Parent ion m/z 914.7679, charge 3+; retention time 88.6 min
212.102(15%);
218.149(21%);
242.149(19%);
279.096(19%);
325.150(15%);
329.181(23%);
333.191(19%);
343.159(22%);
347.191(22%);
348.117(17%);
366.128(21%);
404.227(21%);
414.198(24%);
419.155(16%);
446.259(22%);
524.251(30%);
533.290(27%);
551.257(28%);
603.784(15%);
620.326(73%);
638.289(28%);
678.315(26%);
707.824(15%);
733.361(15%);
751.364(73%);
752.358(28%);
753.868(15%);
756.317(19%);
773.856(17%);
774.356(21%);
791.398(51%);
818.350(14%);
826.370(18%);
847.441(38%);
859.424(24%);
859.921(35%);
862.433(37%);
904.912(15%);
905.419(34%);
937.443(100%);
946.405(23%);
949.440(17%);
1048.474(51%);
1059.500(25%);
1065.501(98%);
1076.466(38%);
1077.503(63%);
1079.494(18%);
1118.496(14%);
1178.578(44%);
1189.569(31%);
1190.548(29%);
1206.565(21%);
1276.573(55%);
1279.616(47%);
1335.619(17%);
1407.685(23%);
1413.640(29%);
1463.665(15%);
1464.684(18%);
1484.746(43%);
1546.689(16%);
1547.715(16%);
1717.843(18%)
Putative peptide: KTMTSEIASQEEGATIQWMSSVEAK, 99%
Modified residues: none; Monoisotopic mass: 2741.2888 Da; Precursor mass error: -2.5 ppm; Backbone bonds with an ion: 15 of 24; From protein: Probable ATP-dependent RNA helicase DDX52 (DDX52, Q9Y2R4); Residues: 91-115; Taxon: Homo sapiens; Stretches of unproven order: K1-E6, S9-E11, G13-A14, A24-K25
Fragment ions:
mz,ion
218.149,y2
242.149,int. IQ
329.181,y3-18
333.191,a3
347.191,y3
446.259,y4
524.251,y9-18(2+)
533.290,y5
603.784,b11(2+)
620.326,y6
678.315,b6
733.361,y7-18
751.364,y7
773.856,b15-18(2+)
774.356,b15-18(2+) 13C
791.398,b7
862.433,b8
937.443,y8
1048.474,y9-17
1059.500,b10-18
1065.501,y9
1178.578,y10
1206.565,b11
1279.616,y11
1335.619,b12
1407.685,y13
1463.665,b14
1546.689,b15-18

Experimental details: Sample species: Homo sapiens. Sample details: method: label-free. Digestion was done with trypsin. Fragmentation was carried out by HCD.